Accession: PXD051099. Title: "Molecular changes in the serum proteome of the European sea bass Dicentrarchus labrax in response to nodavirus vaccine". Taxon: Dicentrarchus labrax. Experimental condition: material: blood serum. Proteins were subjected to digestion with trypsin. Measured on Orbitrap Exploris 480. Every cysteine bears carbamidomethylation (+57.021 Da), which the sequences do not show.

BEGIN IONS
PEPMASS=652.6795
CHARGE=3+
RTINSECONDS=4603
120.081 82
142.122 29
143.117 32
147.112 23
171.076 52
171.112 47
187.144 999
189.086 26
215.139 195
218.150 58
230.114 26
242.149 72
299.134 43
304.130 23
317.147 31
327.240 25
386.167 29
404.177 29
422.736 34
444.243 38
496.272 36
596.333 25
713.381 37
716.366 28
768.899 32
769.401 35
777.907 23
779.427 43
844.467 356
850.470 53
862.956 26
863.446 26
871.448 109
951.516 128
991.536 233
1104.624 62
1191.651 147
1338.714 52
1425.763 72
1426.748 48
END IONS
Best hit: TISTQSFSIFPFRPEAK (confidence 0.99)
Formula: C91H138N22O26 | Calculated mass: 1955.0153 Da | Precursor error: +0.7 ppm | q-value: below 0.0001 | Measured neutral mass: 1955.017 Da | Residues whose order the peaks leave open: T1-I2, S3-Q5, P11-R13, P14-E15
Marked peaks: imm F (120.081), y1 (147.112), int(ST-H2O) (171.076), a2 (187.144), int(ST) (189.086), b2 (215.139), y2 (218.150), int(TQ) (230.114), int(STQ-H2O) (299.134), int(STQ) (317.147), int(STQS) (404.177), y7^2 (422.736), y4 (444.243), y8^2 (496.272), y10^2 (596.333), y12^2 (713.381), y13-NH3^2 (768.899), y13-NH3^2 iso1 (769.401), y7 (844.467), y15^2 (871.448), y8 (991.536), y9 (1104.624), y10 (1191.651), y11 (1338.714), y12 (1425.763)
Looks chimeric with: LGAITASVFEGLK, 2+, precursor 653.37. Ions: b2 (171.112), b3 (242.149), y7 (779.427), y8 (850.470), y9 (951.516)